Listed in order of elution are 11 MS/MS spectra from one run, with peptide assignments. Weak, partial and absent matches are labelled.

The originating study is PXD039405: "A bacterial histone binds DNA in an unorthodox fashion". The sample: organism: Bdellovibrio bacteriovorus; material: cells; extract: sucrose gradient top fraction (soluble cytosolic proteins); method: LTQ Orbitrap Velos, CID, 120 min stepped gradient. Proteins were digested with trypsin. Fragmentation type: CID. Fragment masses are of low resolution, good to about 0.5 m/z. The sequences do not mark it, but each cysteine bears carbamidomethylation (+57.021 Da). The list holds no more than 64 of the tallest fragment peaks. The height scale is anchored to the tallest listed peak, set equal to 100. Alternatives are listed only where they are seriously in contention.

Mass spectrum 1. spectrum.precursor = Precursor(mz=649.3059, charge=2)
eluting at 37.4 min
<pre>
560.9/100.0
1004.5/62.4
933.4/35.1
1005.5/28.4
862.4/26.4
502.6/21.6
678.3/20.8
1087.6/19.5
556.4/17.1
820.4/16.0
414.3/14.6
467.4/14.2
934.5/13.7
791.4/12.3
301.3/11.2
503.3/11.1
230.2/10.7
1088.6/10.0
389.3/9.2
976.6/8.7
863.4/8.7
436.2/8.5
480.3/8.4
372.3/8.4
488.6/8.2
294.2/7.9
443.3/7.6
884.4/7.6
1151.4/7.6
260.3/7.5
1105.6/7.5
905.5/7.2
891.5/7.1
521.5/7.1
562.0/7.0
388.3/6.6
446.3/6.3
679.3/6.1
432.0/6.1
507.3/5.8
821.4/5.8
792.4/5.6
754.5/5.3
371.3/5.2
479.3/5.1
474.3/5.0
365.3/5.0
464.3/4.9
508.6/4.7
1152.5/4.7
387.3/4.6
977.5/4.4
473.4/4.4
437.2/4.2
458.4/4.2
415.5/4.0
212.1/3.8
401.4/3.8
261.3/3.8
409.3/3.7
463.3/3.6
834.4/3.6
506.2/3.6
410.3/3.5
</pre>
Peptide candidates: no confident match

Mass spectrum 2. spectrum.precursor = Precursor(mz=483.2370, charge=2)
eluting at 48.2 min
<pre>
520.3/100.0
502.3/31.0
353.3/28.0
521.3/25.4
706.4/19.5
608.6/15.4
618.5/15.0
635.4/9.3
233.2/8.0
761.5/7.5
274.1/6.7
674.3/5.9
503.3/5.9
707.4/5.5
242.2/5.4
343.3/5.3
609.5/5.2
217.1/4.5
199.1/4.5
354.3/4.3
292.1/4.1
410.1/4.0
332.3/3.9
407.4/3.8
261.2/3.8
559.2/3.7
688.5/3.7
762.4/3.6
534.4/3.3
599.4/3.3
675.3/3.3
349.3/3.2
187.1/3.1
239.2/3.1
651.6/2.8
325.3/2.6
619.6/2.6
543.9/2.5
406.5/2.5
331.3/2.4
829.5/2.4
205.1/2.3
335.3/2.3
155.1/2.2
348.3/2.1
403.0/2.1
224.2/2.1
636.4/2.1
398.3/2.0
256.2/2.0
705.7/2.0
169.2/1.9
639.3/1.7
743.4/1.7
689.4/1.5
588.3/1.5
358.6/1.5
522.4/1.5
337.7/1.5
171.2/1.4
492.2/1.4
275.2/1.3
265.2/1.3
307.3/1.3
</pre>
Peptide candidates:
1. HTPALPGSEG, 85%
Assignments:
| m/z | ion |
|---|---|
| 520.3 | b_5 |
| 502.3 | b_5-H2O |
| 521.3 | b_5 iso1 |
| 761.5 | b_8 |
| 274.1 | y_3-H2O |
| 674.3 | b_7 |
| 503.3 | b_5-H2O iso1 |
| 292.1 | y_3 |
| 407.4 | b_4 |
| 559.2 | y_6 |
| 762.4 | b_8 iso1 |
| 599.4 | b_6-H2O |
| 675.3 | b_7 iso1 |
| 349.3 | y_4 |
| 187.1 | y_2-H2O |
| 239.2 | b_2 |
| 205.1 | y_2 |

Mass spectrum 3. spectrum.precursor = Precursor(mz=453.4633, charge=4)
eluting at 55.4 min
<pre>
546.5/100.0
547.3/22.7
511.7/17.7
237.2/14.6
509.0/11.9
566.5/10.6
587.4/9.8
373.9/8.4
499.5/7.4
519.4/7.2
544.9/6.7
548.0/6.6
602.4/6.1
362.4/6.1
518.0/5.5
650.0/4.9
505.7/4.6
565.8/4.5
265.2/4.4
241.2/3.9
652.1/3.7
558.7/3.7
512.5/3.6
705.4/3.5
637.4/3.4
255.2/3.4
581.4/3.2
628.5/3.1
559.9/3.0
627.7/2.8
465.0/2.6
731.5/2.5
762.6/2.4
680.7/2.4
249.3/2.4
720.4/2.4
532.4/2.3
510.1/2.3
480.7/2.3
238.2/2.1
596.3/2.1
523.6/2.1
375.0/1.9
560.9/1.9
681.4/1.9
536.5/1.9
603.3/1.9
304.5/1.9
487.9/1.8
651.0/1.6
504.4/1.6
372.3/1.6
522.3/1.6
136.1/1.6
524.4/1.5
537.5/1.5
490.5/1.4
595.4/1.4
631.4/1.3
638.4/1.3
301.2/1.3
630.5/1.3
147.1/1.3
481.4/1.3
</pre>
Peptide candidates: none found

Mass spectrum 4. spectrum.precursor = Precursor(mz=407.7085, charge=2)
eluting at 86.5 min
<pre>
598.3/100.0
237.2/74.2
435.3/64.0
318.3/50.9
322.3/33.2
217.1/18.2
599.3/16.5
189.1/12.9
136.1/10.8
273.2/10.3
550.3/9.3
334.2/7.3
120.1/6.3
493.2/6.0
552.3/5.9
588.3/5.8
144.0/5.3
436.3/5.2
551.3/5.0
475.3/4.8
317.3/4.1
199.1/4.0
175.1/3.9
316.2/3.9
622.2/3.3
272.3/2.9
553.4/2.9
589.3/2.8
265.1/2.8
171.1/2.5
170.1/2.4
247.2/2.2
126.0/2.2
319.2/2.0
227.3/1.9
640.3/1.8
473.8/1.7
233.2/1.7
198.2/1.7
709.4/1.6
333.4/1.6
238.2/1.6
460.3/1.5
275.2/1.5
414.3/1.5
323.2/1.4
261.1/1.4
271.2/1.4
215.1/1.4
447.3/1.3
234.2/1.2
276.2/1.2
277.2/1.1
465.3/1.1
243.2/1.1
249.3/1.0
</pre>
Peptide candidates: none found

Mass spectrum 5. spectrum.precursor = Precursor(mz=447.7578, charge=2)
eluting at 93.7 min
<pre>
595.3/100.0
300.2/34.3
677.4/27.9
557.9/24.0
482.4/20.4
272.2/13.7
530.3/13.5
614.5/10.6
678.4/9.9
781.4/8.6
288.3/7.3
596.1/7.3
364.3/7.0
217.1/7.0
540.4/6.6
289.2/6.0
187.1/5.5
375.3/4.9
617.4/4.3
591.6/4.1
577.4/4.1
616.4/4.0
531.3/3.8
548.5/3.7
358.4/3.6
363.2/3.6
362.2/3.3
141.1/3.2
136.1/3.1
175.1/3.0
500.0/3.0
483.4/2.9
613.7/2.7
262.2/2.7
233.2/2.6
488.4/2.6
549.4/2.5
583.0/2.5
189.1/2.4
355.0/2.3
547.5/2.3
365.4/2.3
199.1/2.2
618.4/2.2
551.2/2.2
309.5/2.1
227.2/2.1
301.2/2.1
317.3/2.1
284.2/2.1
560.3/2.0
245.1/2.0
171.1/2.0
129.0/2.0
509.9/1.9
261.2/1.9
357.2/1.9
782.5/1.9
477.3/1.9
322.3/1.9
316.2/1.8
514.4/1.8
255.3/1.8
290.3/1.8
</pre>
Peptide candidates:
1. LWLTYAK, 80%
Assignments:
| m/z | ion |
|---|---|
| 595.3 | y_5 |
| 300.2 | b_2 |
| 677.4 | b_5 |
| 482.4 | y_4 |
| 272.2 | a_2 |
| 678.4 | b_5 iso1 |
| 781.4 | y_6 |
| 596.1 | y_5 iso1 |
| 364.3 | y_3-NH3 |
| 577.4 | y_5-H2O |
| 363.2 | y_3-H2O |
| 136.1 | Y immonium |
| 483.4 | y_4 iso1 |
| 365.4 | y_3-NH3 iso1 |
| 782.5 | y_6 iso1 |
| 514.4 | b_4 |

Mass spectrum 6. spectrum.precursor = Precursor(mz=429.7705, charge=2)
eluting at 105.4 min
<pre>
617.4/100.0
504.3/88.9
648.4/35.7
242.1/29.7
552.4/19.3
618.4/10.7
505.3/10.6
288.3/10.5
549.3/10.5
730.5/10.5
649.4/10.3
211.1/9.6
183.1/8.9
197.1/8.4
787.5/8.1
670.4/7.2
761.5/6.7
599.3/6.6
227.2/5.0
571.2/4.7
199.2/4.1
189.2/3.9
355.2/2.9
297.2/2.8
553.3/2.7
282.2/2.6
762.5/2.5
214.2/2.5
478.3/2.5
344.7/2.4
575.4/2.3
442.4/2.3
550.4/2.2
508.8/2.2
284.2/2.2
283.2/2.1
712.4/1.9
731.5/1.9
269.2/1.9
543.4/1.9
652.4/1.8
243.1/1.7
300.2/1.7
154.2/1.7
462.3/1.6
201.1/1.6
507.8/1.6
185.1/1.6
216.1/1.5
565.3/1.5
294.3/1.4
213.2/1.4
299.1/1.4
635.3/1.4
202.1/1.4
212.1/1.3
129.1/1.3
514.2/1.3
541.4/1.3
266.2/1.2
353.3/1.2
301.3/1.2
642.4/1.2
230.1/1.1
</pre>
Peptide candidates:
1. KILITDR, 35%
Assignments:
| m/z | ion |
|---|---|
| 617.4 | y_5 |
| 504.3 | y_4 |
| 242.1 | b_2 |
| 552.4 | b_5-NH3 |
| 618.4 | y_5 iso1 |
| 505.3 | y_4 iso1 |
| 730.5 | y_6 |
| 599.3 | y_5-H2O |
| 355.2 | b_3 |
| 553.3 | b_5-NH3 iso1 |
| 214.2 | a_2 |
| 731.5 | y_6 iso1 |

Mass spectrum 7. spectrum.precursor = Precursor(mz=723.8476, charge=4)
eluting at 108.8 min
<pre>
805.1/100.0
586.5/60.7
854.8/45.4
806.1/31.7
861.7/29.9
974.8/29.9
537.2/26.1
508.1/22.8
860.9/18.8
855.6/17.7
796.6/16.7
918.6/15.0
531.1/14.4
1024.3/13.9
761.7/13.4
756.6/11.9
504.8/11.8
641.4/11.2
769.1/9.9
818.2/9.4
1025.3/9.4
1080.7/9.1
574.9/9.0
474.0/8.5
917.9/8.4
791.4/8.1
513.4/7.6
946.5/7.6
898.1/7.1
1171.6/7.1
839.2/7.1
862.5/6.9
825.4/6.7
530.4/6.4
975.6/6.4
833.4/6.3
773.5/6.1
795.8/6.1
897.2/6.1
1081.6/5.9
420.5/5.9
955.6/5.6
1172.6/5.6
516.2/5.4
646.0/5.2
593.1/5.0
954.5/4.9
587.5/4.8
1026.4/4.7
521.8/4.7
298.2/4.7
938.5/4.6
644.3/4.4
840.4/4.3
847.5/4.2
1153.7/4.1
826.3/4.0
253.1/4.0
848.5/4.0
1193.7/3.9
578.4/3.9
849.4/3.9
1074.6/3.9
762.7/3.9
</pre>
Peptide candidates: unidentified

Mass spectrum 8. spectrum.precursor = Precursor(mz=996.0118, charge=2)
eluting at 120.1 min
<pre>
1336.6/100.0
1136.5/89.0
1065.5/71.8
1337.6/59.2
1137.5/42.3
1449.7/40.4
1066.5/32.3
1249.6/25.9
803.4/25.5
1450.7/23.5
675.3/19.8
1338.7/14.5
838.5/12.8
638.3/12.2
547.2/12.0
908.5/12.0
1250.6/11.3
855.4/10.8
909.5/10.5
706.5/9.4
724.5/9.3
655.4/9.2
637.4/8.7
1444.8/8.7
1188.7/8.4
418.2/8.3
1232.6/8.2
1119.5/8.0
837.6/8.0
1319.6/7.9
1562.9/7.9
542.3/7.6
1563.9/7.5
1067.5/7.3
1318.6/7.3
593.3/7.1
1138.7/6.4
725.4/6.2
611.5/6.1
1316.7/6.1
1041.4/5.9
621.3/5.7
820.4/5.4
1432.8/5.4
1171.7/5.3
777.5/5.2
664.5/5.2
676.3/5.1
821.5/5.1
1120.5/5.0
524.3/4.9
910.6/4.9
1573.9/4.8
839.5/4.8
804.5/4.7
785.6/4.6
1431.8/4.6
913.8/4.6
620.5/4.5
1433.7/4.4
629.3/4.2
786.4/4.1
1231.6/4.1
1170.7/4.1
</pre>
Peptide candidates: none found

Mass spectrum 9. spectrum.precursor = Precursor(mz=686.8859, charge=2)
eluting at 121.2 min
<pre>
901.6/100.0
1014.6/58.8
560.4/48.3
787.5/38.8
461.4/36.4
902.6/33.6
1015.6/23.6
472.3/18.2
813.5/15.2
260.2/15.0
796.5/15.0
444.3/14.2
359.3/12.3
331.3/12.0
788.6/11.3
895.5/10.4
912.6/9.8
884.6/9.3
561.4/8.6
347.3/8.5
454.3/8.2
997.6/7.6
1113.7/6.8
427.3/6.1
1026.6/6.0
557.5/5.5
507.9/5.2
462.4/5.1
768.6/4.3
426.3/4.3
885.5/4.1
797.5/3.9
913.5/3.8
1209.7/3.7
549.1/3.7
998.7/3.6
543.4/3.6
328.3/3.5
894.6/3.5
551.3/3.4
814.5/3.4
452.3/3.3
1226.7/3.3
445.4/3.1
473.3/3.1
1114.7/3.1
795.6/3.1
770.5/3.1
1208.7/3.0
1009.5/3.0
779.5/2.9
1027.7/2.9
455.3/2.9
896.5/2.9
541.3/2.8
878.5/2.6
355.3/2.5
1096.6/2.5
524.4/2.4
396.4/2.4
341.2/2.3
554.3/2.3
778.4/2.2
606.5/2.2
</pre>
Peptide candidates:
1. QVLMNLNVNSIK, 75%
Assignments:
| m/z | ion |
|---|---|
| 901.6 | y_8 |
| 560.4 | y_5 |
| 787.5 | y_7 |
| 461.4 | y_4 |
| 902.6 | y_8 iso1 |
| 472.3 | b_4 |
| 813.5 | b_7 |
| 260.2 | y_2 |
| 796.5 | b_7-NH3 |
| 444.3 | a_4 or y_4-NH3 |
| 788.6 | y_7 iso1 |
| 895.5 | b_8-NH3 |
| 912.6 | b_8 |
| 884.6 | y_8-NH3 or a_8 |
| 561.4 | y_5 iso1 |
| 347.3 | y_3 |
| 454.3 | b_4-H2O |
| 1113.7 | b_10 |
| 1026.6 | b_9 |
| 462.4 | y_4 iso1 |
| 797.5 | b_7-NH3 iso1 |
| 913.5 | b_8 iso1 |
| 1209.7 | b_11-NH3 |
| 543.4 | y_5-NH3 |
| 894.6 | b_8-H2O |
| 814.5 | b_7 iso1 |
| 1226.7 | b_11 |
| 473.3 | b_4 iso1 |
| 1114.7 | b_10 iso1 |
| 770.5 | y_7-NH3 |
| 1208.7 | b_11-H2O |
| 1009.5 | b_9-NH3 |
| 1027.7 | b_9 iso1 |
| 896.5 | b_8-NH3 iso1 |
| 1096.6 | b_10-NH3 |
| 341.2 | b_3 |

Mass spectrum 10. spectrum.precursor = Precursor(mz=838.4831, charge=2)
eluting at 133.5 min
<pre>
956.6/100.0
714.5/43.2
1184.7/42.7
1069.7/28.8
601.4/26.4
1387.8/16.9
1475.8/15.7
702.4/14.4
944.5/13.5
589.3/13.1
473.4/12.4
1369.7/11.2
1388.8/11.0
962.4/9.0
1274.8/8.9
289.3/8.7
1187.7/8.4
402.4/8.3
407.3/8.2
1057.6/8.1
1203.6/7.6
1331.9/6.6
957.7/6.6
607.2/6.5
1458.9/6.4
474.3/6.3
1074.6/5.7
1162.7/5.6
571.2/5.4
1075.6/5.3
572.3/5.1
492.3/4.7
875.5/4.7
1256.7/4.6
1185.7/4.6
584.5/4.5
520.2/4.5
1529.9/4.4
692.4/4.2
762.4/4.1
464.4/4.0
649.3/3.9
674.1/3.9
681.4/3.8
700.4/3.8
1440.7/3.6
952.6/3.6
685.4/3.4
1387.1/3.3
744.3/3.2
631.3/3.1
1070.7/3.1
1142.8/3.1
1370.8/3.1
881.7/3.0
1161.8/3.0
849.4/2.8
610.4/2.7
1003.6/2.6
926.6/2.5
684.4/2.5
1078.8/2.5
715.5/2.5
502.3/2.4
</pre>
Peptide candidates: no confident match

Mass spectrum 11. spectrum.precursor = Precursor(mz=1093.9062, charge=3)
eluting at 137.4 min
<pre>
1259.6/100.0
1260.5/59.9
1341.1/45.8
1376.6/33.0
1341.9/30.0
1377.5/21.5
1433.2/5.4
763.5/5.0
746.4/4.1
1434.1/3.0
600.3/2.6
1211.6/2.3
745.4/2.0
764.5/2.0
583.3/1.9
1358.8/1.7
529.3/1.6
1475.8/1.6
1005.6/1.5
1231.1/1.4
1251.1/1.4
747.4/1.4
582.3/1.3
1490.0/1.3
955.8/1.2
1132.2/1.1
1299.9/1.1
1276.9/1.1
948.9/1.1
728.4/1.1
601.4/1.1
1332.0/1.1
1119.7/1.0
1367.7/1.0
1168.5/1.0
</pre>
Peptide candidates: unidentified